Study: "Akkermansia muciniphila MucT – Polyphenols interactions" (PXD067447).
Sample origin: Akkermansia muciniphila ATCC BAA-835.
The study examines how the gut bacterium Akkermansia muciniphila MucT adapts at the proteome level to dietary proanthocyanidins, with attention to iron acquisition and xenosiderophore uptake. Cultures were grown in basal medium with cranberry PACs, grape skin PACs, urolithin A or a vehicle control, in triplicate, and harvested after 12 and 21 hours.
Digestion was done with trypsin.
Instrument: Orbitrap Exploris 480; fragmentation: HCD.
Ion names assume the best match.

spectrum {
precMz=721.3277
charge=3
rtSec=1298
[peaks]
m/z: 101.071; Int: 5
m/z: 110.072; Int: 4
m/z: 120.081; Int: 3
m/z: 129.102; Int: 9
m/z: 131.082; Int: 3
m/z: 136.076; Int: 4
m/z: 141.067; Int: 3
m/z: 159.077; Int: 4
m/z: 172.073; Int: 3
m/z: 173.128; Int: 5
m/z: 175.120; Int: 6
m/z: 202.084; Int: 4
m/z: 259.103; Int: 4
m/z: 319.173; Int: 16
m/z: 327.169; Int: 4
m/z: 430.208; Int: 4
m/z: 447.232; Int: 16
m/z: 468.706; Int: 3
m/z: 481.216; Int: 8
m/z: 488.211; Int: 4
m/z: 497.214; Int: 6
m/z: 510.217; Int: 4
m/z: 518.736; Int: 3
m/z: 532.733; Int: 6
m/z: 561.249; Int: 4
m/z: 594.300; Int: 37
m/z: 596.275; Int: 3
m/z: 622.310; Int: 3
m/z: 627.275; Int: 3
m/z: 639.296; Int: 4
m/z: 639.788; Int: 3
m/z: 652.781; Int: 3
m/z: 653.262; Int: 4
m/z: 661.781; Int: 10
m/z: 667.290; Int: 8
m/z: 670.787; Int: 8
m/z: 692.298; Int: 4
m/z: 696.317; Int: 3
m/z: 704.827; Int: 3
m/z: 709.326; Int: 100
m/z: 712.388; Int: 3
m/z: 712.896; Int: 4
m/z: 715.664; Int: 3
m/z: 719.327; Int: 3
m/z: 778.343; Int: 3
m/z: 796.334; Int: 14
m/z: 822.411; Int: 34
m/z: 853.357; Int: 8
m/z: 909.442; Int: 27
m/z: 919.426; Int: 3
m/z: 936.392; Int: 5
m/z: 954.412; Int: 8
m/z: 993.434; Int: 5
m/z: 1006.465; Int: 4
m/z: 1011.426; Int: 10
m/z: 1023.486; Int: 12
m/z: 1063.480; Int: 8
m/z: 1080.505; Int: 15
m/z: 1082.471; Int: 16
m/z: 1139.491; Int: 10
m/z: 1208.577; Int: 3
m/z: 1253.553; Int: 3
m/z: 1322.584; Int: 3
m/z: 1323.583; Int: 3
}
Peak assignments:
- imm(Q), 101.071
- imm(H), 110.072
- imm(F), 120.081
- a2, 131.082
- b2-H2O, 141.067
- b2, 159.077
- GN internal, 172.073
- y1, 175.120
- NS internal, 202.084
- GNS internal, 259.103
- y3, 319.173
- y4-NH3, 430.208
- y4, 447.232
- b9-H2O 2+, 468.706
- b5, 481.216
- b10-H2O 2+, 497.214
- b11-H2O 2+, 532.733
- b12-H2O 2+, 561.249
- y5, 594.300
- y12-NH3 2+, 596.275
- b13 2+, 627.275
- b14-H2O 2+, 661.781
- b6, 667.290
- b14 2+, 670.787
- y6-NH3, 692.298
- y6, 709.326
- precursor-NH3 3+, 715.664
- b7, 796.334
- y7, 822.411
- b8, 853.357
- y8, 909.442
- b9-H2O, 936.392
- b9, 954.412
- b10-H2O, 993.434
- y9-NH3, 1006.465
- b10, 1011.426
- y9, 1023.486
- y10-NH3, 1063.480
- y10, 1080.505
- b11, 1082.471
- b12, 1139.491
- y12, 1208.577
Proposed sequence: GTQGHWEGTGAGNSIDFQGSR
ID confidence: firm, 99%
Precursor error: +1.8 ppm
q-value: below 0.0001
From protein: DUF58 domain-containing protein (Amuc_1166, B2URA6)
Position in protein: 33-53
Neutral mass: 2160.961 Da